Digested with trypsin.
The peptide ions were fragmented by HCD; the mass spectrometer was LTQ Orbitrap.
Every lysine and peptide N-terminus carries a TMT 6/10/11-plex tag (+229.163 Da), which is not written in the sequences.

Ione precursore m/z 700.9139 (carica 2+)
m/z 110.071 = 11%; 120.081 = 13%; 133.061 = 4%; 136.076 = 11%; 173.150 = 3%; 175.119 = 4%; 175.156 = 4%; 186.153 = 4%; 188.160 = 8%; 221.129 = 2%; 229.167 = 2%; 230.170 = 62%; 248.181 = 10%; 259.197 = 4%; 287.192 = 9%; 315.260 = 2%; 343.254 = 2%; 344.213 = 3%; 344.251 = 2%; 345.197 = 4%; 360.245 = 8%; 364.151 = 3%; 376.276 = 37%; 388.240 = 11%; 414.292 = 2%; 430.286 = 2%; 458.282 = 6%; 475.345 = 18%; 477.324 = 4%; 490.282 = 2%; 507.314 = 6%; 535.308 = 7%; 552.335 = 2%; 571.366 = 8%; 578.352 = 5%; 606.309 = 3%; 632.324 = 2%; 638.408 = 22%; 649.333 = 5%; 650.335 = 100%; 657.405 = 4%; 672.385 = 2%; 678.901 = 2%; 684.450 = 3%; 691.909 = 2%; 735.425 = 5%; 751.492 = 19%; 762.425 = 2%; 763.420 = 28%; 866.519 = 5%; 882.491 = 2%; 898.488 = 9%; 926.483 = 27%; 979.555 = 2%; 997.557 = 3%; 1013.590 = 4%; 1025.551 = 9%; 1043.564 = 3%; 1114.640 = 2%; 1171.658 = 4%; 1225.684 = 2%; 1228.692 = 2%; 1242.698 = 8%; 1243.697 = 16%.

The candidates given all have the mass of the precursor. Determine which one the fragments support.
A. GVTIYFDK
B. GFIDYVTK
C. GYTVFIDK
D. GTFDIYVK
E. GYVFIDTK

D, peptide GTFDIYVK.

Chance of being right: 0.99
Interpreted peaks: y_1 = 376.276; y_2 = 475.345; y_3 = 638.408; y_4 = 751.492; y_5 = 866.519; y_6 = 1013.590; y_7 = 1114.640; b_1 = 287.192; b_2 = 388.240; b_3 = 535.308; b_4 = 650.335; b_5 = 763.420; b_6 = 926.483; b_7 = 1025.551; b_4-H2O = 632.324; a_1 = 259.197; a_2 = 360.245; a_3 = 507.314; a_5 = 735.425; a_6 = 898.488; a_7 = 997.557; p-H2O++ = 691.909; internal-TFD = 364.151; imm(F) = 120.081; imm(Y) = 136.076; cleaved tag = 230.170